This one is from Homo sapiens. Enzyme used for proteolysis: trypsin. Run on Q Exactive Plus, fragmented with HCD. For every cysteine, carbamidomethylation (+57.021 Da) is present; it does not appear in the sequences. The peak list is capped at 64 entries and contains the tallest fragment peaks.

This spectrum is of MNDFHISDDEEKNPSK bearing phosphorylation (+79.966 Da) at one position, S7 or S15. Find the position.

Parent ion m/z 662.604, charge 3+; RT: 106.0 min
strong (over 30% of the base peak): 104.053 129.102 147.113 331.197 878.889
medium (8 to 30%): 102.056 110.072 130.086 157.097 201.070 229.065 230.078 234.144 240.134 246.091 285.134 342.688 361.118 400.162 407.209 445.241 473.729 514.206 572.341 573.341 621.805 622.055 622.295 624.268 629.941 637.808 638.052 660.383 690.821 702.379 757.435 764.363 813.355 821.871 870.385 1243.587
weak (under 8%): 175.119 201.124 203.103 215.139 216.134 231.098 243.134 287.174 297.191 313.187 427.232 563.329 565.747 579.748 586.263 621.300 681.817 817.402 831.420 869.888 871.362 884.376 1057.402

y3 at 331.197, y4 at 445.241 and y5 at 573.341: consistent with S7, not with S15. Site: S7. Peptide: MNDFHIS[Phospho]DDEEKNPSK.

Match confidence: 0.99
Annotation:
102.056  immonium E
104.053  immonium M
110.072  immonium H
129.102  y1-H2O
130.086  y1-NH3
147.113  y1
157.097  y3-H2O^2
216.134  y2-H2O
229.065  b2-NH3
230.078  internal ND
234.144  y2
246.091  b2
285.134  internal FH
287.174  y5^2
313.187  y3-H2O
331.197  y3
342.688  y6-H2O^2
361.118  b3
400.162  internal DFH
407.209  y7-H2O^2
427.232  y4-H2O
445.241  y4
473.729  y8^2
514.206  internal NDFH
565.747  y10-H3PO4^2
573.341  y5
622.295  y11-H3PO4^2
629.941  prec-H3PO4^3
690.821  y12-H3PO4^2
702.379  y6
764.363  y13-H3PO4^2
813.355  y13^2
821.871  y14-H3PO4^2
831.420  y7
871.362  b15-H3PO4^2
878.889  y15-H3PO4^2
1057.402  b9-H3PO4
1243.587  y11-H3PO4